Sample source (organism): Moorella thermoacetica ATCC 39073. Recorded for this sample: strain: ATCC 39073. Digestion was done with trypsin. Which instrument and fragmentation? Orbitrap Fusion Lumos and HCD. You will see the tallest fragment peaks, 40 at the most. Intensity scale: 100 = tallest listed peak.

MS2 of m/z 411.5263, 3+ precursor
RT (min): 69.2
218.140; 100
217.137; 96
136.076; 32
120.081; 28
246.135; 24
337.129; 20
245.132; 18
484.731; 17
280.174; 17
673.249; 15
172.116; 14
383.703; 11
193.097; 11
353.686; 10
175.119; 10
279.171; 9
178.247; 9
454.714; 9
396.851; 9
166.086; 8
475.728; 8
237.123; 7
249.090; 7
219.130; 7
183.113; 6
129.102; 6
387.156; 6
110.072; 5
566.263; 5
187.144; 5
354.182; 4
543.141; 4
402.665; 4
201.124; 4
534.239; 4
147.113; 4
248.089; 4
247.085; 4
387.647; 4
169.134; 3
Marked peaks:
136.08	imm Y
484.73	y8²⁺
175.12	y1
475.73	y8-H2O²⁺
237.12	a2
566.26	y9²⁺
Putative IDs:
* TYSDMPLLVR, carrying a calcium ion in place of two protons (+37.947 Da) at an undetermined site [very weak]
Observed mass: 1231.557 Da